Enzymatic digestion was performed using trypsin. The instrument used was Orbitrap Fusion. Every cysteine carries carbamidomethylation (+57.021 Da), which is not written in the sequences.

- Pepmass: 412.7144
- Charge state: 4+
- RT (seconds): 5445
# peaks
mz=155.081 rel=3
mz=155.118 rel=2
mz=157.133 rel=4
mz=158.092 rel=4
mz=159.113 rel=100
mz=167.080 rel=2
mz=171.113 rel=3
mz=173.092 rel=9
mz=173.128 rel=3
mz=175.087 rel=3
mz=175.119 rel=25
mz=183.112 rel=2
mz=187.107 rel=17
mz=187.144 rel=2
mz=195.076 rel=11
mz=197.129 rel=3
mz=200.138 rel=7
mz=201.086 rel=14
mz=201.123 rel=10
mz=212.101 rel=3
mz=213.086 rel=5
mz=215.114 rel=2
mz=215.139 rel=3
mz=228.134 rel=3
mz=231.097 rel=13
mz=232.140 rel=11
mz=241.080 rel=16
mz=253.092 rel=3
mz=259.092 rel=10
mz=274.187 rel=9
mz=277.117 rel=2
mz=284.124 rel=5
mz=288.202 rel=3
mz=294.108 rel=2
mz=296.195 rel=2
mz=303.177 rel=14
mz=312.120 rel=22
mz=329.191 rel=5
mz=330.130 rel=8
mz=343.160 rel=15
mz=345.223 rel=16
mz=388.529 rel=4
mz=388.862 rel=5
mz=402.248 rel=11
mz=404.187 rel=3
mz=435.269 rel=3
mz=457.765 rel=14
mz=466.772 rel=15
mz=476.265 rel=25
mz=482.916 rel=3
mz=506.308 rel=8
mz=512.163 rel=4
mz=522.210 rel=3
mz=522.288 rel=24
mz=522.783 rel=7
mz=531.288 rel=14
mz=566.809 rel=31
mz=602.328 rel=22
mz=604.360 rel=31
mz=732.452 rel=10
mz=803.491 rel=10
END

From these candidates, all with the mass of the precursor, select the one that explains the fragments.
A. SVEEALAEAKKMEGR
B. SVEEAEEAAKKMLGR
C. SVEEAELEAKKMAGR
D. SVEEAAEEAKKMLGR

Result: D, SVEEAAEEAKKMLGR. Matched b and y ions by option: 5 for A, 11 for B, 6 for C and 13 for D.

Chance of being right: 99%
Marked peaks: 158.092 -> y1-NH3; 159.113 -> a2; 171.113 -> internal LG; 173.092 -> internal EA-CO; 175.119 -> y1; 187.107 -> b2; 200.138 -> internal AK; 201.086 -> internal EA; 215.114 -> y2-NH3; 231.097 -> internal EE-CO; 232.140 -> y2; 241.080 -> internal EE-H2O; 259.092 -> internal EE; 312.120 -> internal EEA-H2O; 330.130 -> internal EEA; 345.223 -> y3; 402.248 -> y7++; 457.765 -> y8-H2O++; 466.772 -> y8++; 476.265 -> y4; 522.288 -> y9-H2O++; 522.783 -> y9-NH3++; 531.288 -> y9++; 566.809 -> y10++; 602.328 -> y11++; 604.360 -> y5; 732.452 -> y6; 803.491 -> y7